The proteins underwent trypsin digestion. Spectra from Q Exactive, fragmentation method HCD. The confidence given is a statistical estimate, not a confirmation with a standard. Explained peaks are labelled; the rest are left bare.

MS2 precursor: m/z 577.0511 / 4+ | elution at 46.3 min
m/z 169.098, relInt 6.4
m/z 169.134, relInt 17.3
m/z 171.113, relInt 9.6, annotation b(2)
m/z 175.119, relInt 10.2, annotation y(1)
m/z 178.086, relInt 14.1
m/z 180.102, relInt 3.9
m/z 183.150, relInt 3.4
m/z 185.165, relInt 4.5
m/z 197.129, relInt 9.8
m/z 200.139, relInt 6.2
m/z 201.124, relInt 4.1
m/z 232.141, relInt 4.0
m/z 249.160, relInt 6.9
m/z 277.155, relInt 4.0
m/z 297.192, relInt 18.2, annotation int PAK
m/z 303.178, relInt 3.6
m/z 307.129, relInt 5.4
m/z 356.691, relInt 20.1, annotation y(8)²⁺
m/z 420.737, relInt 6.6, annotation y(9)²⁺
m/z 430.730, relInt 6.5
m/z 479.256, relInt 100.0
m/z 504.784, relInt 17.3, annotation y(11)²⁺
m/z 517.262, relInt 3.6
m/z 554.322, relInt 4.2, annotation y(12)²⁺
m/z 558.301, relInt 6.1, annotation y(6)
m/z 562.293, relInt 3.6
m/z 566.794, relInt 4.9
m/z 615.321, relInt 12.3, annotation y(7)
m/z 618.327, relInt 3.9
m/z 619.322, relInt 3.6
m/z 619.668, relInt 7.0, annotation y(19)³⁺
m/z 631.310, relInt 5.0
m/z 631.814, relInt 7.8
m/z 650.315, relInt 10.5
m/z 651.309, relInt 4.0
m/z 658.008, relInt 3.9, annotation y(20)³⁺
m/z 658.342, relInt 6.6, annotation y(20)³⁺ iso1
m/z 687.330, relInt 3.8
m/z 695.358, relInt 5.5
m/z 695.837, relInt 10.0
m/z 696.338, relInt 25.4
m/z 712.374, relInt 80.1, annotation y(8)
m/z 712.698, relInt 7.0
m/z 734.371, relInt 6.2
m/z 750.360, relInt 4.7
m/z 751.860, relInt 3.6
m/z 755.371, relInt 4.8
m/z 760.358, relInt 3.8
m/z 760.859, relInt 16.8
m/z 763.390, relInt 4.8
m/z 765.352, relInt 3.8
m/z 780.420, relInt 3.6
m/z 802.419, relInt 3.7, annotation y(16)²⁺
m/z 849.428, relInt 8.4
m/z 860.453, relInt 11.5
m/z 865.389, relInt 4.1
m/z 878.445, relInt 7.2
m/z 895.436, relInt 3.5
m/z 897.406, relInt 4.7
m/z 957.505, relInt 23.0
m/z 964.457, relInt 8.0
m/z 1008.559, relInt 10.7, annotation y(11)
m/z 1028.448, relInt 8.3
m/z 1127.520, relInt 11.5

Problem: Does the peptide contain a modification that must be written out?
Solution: No, nothing to report.

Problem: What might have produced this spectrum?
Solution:
1) GLYDGPVHEVMVPAKPGSGAPAR - secure

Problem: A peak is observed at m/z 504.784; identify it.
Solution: The ion y(11)²⁺ gives the peak at m/z 504.784; it corresponds to the last 11 residues (PAKPGSGAPAR), charge 2+.